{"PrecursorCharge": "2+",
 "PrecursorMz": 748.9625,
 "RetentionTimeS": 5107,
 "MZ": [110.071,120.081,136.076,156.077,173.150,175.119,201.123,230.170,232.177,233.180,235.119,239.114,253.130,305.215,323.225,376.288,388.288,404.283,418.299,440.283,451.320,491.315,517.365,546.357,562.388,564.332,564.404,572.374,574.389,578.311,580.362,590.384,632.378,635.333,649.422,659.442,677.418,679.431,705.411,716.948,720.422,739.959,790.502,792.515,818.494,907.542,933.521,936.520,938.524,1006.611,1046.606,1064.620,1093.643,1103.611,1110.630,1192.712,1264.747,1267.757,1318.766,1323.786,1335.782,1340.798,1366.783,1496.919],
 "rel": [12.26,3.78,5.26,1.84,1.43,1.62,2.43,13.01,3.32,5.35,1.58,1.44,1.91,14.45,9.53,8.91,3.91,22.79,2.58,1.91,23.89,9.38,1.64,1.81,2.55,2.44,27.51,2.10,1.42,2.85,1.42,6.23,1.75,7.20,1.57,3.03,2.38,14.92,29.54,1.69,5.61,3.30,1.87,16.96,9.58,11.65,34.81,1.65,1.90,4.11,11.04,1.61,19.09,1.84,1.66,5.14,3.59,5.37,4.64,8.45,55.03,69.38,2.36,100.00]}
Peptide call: [+304.2071]-VSVDIDLK[+304.2071] 99%
Elemental formula: C55[13C]14H119N11[15N]4O20
Error: -0.2 ppm
Share of listed intensity explained: 58%
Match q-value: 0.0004
Source protein: Vacuolar protein sorting 13 homolog C (Vps13c, A0A8I5ZMR7)
Species: Rattus norvegicus
Stretches of unproven order: none
Peak identities:
whole tag	305.215
a1	376.288
b1	404.283
y1	451.320
b2	491.315
a3	562.388
y2	564.404
b3-18	572.374
b3	590.384
a4	677.418
y3	679.431
b4	705.411
precursor-18^2	739.959
a5	790.502
y4	792.515
b5	818.494
y5	907.542
b6	933.521
y6	1006.611
b7	1046.606
y7	1093.643
precursor	1496.919

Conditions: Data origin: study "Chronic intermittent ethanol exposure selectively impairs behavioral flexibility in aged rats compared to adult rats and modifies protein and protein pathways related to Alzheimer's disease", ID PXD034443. The sample is from Rattus norvegicus. The sample: material: hippocampus; time: young adult (8 weeks old at start); tmt mix: ethanol gavage and water gavage rats; fraction: 4. The enzyme used for digestion was trypsin. The instrument in this experiment was Q Exactive HF.